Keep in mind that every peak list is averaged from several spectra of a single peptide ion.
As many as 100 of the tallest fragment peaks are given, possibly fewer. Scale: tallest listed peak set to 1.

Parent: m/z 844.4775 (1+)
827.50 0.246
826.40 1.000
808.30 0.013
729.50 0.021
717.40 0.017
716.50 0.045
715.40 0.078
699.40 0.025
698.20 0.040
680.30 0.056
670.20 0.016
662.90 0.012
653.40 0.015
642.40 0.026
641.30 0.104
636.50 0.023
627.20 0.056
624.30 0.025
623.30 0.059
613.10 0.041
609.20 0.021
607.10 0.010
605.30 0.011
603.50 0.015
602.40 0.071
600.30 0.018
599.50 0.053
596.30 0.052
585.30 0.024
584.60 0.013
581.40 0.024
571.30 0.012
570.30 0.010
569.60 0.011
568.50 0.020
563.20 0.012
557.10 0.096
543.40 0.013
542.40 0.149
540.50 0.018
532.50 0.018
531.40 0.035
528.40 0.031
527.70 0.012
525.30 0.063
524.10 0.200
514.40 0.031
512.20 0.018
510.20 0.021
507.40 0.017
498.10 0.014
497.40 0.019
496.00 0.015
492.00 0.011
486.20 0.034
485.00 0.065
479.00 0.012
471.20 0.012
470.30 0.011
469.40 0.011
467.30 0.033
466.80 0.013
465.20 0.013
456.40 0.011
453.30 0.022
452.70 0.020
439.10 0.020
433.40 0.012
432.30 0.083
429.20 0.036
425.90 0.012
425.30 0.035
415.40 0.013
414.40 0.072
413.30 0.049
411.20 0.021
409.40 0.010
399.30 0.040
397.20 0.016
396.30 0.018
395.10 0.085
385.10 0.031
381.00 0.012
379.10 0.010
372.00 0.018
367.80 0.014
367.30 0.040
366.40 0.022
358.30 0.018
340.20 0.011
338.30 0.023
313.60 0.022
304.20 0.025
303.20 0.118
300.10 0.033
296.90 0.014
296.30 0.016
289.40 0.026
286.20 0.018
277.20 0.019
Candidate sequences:
- ELAVEVGK, probability 0.98
Chemical formula: C37H65N9O13 | Calculated mass: 843.4702 Da | Intensity explained: 37% | Backbone bonds with an ion: 3 of 7 | From protein: Bifunctional chorismate mutase/prephenate dehydratase (pheA, P0A9J8) | Taxon: Escherichia coli | Residues whose order the peaks leave open: E1-V4, G7-K8
Ions assigned:
* 303.20 = y3
* 395.10 = b4-H2O
* 396.30 = b4-H2O M+1
* 432.30 = y4
* 433.40 = y4 M+1
* 542.40 = b5
* 543.40 = b5 M+1
* 641.30 = b6
* 642.40 = b6 M+1
* 826.40 = parent-H2O

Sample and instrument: The sample was taken from Escherichia coli. The spectra were recorded with CID fragmentation. Fragment tolerance: 0.5 m/z.